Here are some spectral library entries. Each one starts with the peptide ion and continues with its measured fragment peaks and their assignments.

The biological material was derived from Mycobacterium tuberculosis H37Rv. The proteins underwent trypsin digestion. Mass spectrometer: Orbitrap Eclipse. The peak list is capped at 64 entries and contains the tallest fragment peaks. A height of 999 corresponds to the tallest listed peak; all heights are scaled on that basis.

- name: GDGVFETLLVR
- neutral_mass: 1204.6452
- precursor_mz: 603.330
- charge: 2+
ProductMz    I(rel)       Annotation
120.081      200          imm. F
127.050      32
129.102      115
130.065      45
130.085      24
136.075      43
143.118      25
147.113      27
155.080      22
159.091      27
173.056      55           b2
173.129      30
175.119      192          y1
181.665      77
183.148      27
185.056      32
185.165      40
186.087      21
186.123      34
197.128      25
201.124      35
219.151      24
226.119      54
227.176      34           int(LL)
229.155      76
230.077      129          b3
234.123      36
246.155      23
249.124      26           int(FE-28)
262.118      25
265.129      39
274.188      88           y2
277.119      54           int(FE)
283.141      361
288.203      29
301.151      104          a4
329.147      40           b4
349.613      23
375.204      79
377.143      27
387.272      73           y3
400.229      22
401.231      24
422.160      29
473.231      25
497.114      23
500.355      53           y4
504.281      26
529.347      26
554.779      27
594.820      29           precursor-17^2
601.404      244          y5
611.363      29
627.364      32
643.213      27
674.348      34
712.440      40           y6-18
722.387      31
730.447      252          y6
745.380      31
768.872      34
816.424      30
823.479      66
877.516      999          y7
Estimated confidence: 0.99

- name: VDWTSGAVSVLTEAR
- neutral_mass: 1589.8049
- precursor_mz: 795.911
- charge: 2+
ProductMz    I(rel)       Annotation
120.081      42
130.065      63
143.081      50
159.092      740          imm. W
169.097      49
171.077      42
175.119      129          y1
181.661      62
187.087      40
187.109      39           a2
191.085      49
201.123      42
213.087      35
215.103      70           b2
219.080      47
240.135      53
244.166      59
246.157      135          y2
260.141      61           int(WT-28)
274.120      42           int(DW-28)
288.135      73           int(WT)
302.114      65           int(DW)
311.172      55
334.108      270
355.163      40
357.157      37
359.240      46
375.200      40           y3
401.183      97           b3
403.164      45           int(DWT)
447.193      40
458.204      32
476.247      137          y4
485.224      38
502.230      84           b4
517.738      41
571.256      42           b5-18
589.332      221          y5
603.313      51
618.258      39
668.441      36
688.401      132          y6
699.316      38           b7-18
716.389      44
717.324      57           b7
775.432      704          y7
817.442      227
874.501      502          y8
876.490      56
890.466      156
916.510      137
945.537      220          y9
989.508      85
1002.558     629          y10
1017.556     278
1071.577     56           y11-18
1088.576     99
1089.589     999          y11
1127.599     43
1145.616     131
1173.616     39           y12-17
1190.637     555          y12
1373.727     32
1377.715     57
Estimated confidence: 0.99

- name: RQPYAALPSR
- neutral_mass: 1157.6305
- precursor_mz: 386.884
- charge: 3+
ProductMz    I(rel)       Annotation
110.071      64
112.076      39
120.081      72
129.066      43
129.102      162
130.086      90
136.076      111          imm. Y
141.103      68
143.118      50
147.113      116
155.081      35
155.455      43
157.096      41
157.133      315
158.092      123          y1-17
171.113      37
174.054      36
175.088      45
175.119      498          y1
176.020      111
178.053      999
181.662      98
185.128      88
185.165      128
197.129      43
200.139      66
205.015      100
210.025      70
212.139      44
213.160      48
214.021      45
218.151      54
230.006      42
247.773      37
249.987      102
256.167      56           int(AAL)
258.148      49
259.145      39
262.151      47           y2
271.179      55
275.171      88
276.165      74
281.014      371
281.132      44
285.167      148          b2
288.201      62
297.114      41
343.211      61
359.204      249          y3
370.193      70
374.211      42
432.268      40
442.222      51
517.297      72
520.237      47
545.301      131
588.337      266
614.363      44           y6
616.321      98           b5
659.366      191          a6
660.383      61
687.360      115          b6
701.420      52
977.091      45
Estimated confidence: 0.99

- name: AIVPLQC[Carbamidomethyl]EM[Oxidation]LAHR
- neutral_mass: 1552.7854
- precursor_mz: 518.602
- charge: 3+
ProductMz    I(rel)       Annotation
120.081      40
129.102      69
130.086      46
136.076      152
147.113      94
149.045      366
155.081      47
157.134      482          a2
167.056      87
173.093      94
175.119      117          y1
181.666      46
183.149      165
185.056      51
185.129      249          b2
187.144      45
201.087      67
211.144      65
221.085      128
223.064      76
226.083      39
239.096      41
249.160      45
281.052      999
299.062      863
312.178      90           y2
326.966      49
338.182      161
339.204      74           int(PLQ)
341.019      138
344.977      262
359.028      169
361.245      54
383.214      86           y3
402.873      56
409.209      43
415.037      551
424.206      105          y10^3
424.541      121          y10^3+i
490.225      59
496.299      59           y4
521.730      56           y8-18^2
522.228      100          y8-17^2
530.736      47           y8^2
587.280      68           y9^2
603.806      150          y10-64^2
604.308      160          y10-64^2+i
607.381      54
615.327      134
627.297      42           y10-17^2
635.804      444          y10^2
653.845      51
685.337      97           y11^2
700.257      96
722.401      46
728.410      87
761.374      46
836.448      176
868.407      77           y7-64
891.471      58
932.406      100          y7
996.463      63           y8-64
1060.463     104          y8
1173.545     39           y9
Estimated confidence: 0.99

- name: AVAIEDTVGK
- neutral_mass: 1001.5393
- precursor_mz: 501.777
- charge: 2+
ProductMz    I(rel)       Annotation
120.081      999
129.102      267          y1-18
136.075      527
141.065      111
143.118      757          a2
149.059      111
156.076      150
157.133      293
158.092      182
159.076      442
171.113      452          b2
171.149      112
173.129      150
175.119      876
181.666      222
183.112      222
183.149      189
185.165      319
187.071      168
187.108      689          y2-17
199.107      144
201.124      227
204.135      168          y2
211.144      130
213.160      175
215.103      380
242.151      161          b3
244.166      152
249.160      534
262.151      339
272.136      211
288.203      120
312.192      106
314.171      159
338.183      904
399.190      123
404.254      132          y4
416.226      333
421.343      422
457.261      126          y9-18^2
484.286      212          b5
488.287      112
492.274      118
517.311      287
530.278      130
531.290      186
575.313      114
576.258      483
590.291      178
591.294      340
611.283      282
648.323      299          y6
667.342      258
668.302      850
684.376      283
689.348      964
704.361      155
727.377      801
761.409      223          y7
788.411      358
802.438      247
803.443      395
815.370      280
832.443      610          y8
Estimated confidence: 0.99